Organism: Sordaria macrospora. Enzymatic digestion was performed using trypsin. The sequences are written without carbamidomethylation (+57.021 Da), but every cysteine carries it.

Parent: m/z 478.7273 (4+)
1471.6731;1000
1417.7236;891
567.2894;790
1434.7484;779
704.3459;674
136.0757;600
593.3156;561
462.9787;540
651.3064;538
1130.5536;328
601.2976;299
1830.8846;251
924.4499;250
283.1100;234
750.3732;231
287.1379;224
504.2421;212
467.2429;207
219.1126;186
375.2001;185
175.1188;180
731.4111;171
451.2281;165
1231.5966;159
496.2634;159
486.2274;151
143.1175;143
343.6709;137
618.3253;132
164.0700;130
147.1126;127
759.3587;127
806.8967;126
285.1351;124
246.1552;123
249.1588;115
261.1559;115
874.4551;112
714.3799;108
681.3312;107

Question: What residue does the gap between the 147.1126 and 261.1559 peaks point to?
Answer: The distance between the peaks is 114.0433, which fits the residue mass of asparagine (N), 114.0429.

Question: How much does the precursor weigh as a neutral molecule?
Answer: It comes to 1910.880 Da, via (m/z − 1.00728) × 4.

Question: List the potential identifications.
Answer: M[Oxidation]YLQETHDKVFENNK (confidence 98%)

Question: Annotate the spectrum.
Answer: 136.0757 (Imm-Y) | 147.1126 (y(1)) | 261.1559 (y(2)) | 283.1100 (a(2)) | 375.2001 (y(3)) | 486.2274 (y(4)-H2O) | 504.2421 (y(4)) | 651.3064 (y(5)) | 750.3732 (y(6)) | 1130.5536 (y(9)) | 1231.5966 (y(10)) | 1471.6731 (y(12)-NH3)

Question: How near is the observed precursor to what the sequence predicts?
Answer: The deviation from the calculated m/z of 478.7281 is -1.7 ppm.

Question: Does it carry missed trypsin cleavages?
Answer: The enzyme failed to cut after K9, giving a count of 1.

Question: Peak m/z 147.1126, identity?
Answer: The peak at m/z 147.1126 comes from y(1), that is, the last residue (K), charge 1+.

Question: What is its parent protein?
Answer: Carbonic anhydrase (cas2, C1L336), residues 71 to 85.